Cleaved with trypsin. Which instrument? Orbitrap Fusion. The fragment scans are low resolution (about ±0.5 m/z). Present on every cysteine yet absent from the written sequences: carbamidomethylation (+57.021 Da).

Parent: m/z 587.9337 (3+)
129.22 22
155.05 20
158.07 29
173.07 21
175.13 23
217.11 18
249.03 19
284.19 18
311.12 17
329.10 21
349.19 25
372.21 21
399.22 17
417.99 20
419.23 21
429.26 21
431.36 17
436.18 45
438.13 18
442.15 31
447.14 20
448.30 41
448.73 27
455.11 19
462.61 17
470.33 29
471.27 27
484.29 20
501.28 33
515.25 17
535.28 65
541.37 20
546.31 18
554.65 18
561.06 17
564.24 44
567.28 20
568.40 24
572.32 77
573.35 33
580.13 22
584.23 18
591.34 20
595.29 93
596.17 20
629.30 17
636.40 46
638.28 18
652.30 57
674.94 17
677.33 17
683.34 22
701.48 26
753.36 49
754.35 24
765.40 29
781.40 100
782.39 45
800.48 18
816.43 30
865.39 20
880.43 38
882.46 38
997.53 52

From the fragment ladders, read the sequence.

The 3+ precursor at m/z 587.9337 corresponds to a neutral mass of 1760.779 Da.

Stepping through the y ions from the C-terminus, beginning from water plus a proton (19.018):
y1 175.13: +156.11 = R
y3 436.18: +261.05 = a gap consistent with C(+57.02) + T, or F + N, or M(+15.99) + N
y4 535.28: +99.10 = V
y5 636.40: +101.12 = T
y6 765.40: +129.00 = E
y7 880.43: +115.03 = D
How far from the last y ion to MH+? 881.36 = an open gap

b-ion ladder, read starting at the N-terminus, from a single proton (1.007):
b 448.30: +447.29 = an open gap
b 595.29: +146.99 = F
b 652.30: +57.01 = G
b 781.40: +129.10 = E
b 882.46: +101.06 = T
b 997.53: +115.07 = D

Putting the steps together: {447.29}FGETDETV{261.05}R. This is not a full sequence.

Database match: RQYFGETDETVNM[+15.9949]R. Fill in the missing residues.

RQY accounts for the 447.29 gap (calc. 447.223).
NM[+15.9949] accounts for the 261.05 gap (calc. 261.078).
Peptide mass: 1760.779 Da (calculated).

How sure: confident, 99%
Fragment assignments: 129.22 -> a1 | 175.13 -> y1 | 419.23 -> y3-NH3 | 436.18 -> y3 | 442.15 -> b7(2+) | 448.30 -> b3 | 535.28 -> y4 | 584.23 -> y10(2+) | 595.29 -> b4 | 596.17 -> b4 isotope | 636.40 -> y5 | 652.30 -> b5 | 765.40 -> y6 | 781.40 -> b6 | 782.39 -> b6 isotope | 880.43 -> y7 | 882.46 -> b7 | 997.53 -> b8